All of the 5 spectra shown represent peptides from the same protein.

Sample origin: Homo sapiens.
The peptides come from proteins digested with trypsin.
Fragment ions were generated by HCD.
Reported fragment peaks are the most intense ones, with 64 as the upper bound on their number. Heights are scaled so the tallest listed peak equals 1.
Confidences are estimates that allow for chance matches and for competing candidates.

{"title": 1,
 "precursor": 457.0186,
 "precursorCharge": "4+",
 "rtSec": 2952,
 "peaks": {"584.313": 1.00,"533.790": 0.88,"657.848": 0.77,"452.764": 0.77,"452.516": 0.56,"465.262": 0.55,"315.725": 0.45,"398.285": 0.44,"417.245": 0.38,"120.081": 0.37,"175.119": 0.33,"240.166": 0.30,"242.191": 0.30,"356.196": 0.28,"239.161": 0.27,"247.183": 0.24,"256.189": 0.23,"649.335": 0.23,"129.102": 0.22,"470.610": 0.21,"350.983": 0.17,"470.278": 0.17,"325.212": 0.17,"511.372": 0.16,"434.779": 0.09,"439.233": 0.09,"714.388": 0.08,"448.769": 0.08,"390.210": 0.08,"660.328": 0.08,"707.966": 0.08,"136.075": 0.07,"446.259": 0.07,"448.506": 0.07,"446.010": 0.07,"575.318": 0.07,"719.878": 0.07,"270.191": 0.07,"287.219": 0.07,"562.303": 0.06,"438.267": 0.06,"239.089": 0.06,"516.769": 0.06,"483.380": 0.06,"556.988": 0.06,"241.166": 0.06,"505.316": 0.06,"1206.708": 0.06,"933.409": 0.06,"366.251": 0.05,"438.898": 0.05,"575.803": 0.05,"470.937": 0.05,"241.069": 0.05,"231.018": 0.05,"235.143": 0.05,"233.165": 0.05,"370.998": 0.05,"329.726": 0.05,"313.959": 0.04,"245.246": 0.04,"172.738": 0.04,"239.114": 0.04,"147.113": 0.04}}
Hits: {"RLKLFTHLRQDLER": "firm, 99%"}
Peak labels:
  120.08 imm F
  175.12 y1
  239.11 internal-TH
  247.18 b4-H2O 2+
  256.19 b4 2+
  270.19 b2
  329.73 b5 2+
  356.20 y8 3+
  398.29 b3
  417.25 y3
  438.90 y10 3+
  448.77 b7 2+
  452.52 p-H2O 4+
  452.76 p-NH3 4+
  465.26 y7 2+
  470.28 b11 3+
  470.61 b11 3+ iso1
  505.32 b8 2+
  511.37 b4
  533.79 y8 2+
  556.99 y13 3+
  575.80 y9-NH3 2+
  584.31 y9 2+
  649.34 y10-NH3 2+
  657.85 y10 2+
  660.33 y5
  714.39 y11 2+

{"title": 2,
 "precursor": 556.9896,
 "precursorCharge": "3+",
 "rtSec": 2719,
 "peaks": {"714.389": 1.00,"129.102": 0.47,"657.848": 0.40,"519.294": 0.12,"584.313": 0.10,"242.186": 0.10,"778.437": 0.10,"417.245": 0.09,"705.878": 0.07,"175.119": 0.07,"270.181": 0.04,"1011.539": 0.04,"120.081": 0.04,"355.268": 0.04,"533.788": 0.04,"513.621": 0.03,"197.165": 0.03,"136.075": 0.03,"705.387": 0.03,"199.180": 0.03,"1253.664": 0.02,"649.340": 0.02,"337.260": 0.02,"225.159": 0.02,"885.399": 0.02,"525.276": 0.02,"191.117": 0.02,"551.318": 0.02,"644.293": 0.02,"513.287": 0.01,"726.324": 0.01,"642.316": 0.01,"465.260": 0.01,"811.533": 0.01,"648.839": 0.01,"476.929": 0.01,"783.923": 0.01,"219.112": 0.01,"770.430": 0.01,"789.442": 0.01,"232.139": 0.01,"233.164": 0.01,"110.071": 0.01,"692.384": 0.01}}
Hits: {"LKLFTHLRQDLER": "firm, 99%"}
Peak labels:
  110.07 imm H
  120.08 imm F
  175.12 y1
  225.16 b2-NH3
  242.19 b2
  337.26 b3-H2O
  355.27 b3
  417.25 y3
  465.26 y7 2+
  519.29 y12 3+
  525.28 y8-NH3 2+
  533.79 y8 2+
  551.32 p-NH3 3+
  584.31 y9 2+
  642.32 y5-H2O
  648.84 y10-H2O 2+
  649.34 y10-NH3 2+
  657.85 y10 2+
  705.39 y11-H2O 2+
  705.88 y11-NH3 2+
  714.39 y11 2+
  778.44 y12 2+

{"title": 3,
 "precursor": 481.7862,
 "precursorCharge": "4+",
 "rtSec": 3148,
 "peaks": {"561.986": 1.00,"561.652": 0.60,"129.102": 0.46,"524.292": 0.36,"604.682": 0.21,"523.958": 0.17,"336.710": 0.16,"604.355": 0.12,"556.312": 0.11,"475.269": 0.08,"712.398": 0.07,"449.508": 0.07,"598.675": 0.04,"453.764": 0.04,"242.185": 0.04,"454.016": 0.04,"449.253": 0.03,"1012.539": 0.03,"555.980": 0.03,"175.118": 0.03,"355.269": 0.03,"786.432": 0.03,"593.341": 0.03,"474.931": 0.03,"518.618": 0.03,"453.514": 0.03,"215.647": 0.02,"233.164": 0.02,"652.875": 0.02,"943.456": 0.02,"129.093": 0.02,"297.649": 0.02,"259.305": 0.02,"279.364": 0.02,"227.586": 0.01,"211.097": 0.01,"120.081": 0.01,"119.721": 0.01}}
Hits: {"LKLFTHLRQDLERVR": "firm, 99%"}
Peak labels:
  120.08 imm F
  175.12 y1
  215.65 y3 2+
  242.19 b2
  336.71 y5 2+
  355.27 b3
  453.51 y14 4+
  453.76 y14 4+ iso1
  454.02 y14 4+ iso2
  474.93 y11 3+
  523.96 y12 3+
  561.65 y13 3+
  561.99 y13 3+ iso1
  604.36 y14 3+

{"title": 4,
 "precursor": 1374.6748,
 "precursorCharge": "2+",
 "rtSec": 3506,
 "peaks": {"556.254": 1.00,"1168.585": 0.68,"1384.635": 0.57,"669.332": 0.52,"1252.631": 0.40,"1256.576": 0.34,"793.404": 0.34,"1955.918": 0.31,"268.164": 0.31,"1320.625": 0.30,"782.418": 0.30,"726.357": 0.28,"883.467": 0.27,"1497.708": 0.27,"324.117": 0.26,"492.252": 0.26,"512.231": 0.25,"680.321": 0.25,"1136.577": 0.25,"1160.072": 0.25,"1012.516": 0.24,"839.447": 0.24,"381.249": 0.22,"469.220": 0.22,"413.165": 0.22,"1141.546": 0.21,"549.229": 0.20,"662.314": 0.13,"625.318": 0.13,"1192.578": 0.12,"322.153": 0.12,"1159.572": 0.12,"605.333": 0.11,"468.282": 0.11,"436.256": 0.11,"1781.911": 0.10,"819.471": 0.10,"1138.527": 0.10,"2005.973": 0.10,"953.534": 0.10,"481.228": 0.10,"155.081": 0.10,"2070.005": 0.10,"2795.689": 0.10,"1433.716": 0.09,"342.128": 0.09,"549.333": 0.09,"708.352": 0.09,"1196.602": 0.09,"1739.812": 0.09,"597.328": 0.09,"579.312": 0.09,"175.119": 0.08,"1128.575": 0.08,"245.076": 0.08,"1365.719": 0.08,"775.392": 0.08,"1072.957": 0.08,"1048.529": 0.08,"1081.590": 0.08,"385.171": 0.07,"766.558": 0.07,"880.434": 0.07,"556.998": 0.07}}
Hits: {"EDPAPGLLSEELLQDEETLLSFM[Oxidation]R": "good, 90%"}
Peak labels:
  155.08 internal-PG
  175.12 y1
  245.08 b2
  268.16 internal-PGL
  322.15 y2
  324.12 b3-H2O
  342.13 b3
  381.25 internal-PGLL
  385.17 a4
  413.17 b4
  436.26 internal-PAPGL
  468.28 internal-PGLLS
  469.22 y3
  492.25 y4-CH4SO
  549.23 b6-H2O
  549.33 internal-PAPGLL
  556.25 y4
  605.33 y5-CH4SO
  662.31 b7-H2O
  669.33 y5
  680.32 b7
  775.39 b8-H2O
  782.42 y6
  793.40 b8
  819.47 y7-CH4SO
  880.43 b9
  883.47 y7
  1012.52 y8
  1136.58 y20-CH4SO 2+
  1138.53 b11
  1141.55 y9
  1159.57 y20-H2O 2+
  1160.07 y20-NH3 2+
  1168.59 y20 2+
  1192.58 y10-CH4SO
  1252.63 y22 2+
  1256.58 y10
  1384.64 y11
  1433.72 y12-CH4SO
  1497.71 y12
  1955.92 y16

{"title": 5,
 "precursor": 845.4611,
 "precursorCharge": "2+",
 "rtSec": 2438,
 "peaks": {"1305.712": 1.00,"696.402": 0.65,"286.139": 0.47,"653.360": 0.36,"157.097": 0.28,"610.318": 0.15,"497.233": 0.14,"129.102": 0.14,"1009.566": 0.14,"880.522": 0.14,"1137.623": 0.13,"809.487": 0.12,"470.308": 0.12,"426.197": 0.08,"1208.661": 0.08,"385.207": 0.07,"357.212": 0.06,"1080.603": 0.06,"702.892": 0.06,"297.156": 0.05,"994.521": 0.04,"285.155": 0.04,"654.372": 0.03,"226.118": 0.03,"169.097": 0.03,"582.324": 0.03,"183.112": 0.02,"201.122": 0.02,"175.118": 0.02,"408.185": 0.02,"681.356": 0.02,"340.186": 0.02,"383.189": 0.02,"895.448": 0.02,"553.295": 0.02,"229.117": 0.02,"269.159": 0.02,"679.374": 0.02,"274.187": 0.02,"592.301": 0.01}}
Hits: {"GVQ[Deamidated]VPAGAEAIPEPVVR": "firm, 99%"}
Peak labels:
  129.10 a2
  157.10 b2
  169.10 internal-PA
  175.12 y1
  201.12 internal-VQ[Deamidated]-CO
  226.12 internal-PAG
  229.12 internal-VQ[Deamidated]
  274.19 y2
  286.14 b3
  297.16 internal-PAGA
  340.19 internal-IPE
  357.21 a4
  385.21 b4
  426.20 internal-PAGAE
  470.31 y4
  497.23 internal-PAGAEA
  553.30 b6
  582.32 y5-NH3
  610.32 b7
  653.36 y13 2+
  679.37 y6-NH3
  681.36 b8
  696.40 y6
  702.89 y14 2+
  809.49 y7
  880.52 y8
  994.52 b11
  1009.57 y9
  1080.60 y10
  1137.62 y11
  1208.66 y12
  1305.71 y13

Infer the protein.
E3 ubiquitin-protein ligase Jade-2 (JADE2, Q9NQC1).

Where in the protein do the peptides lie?
GVQVPAGAEAIPEPVVR (88-104), RLKLFTHLRQDLER (465-478), LKLFTHLRQDLER (466-478), LKLFTHLRQDLERVR (466-480), EDPAPGLLSEELLQDEETLLSFMR (558-581).

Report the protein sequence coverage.
57 of 790 residues, which is 7%.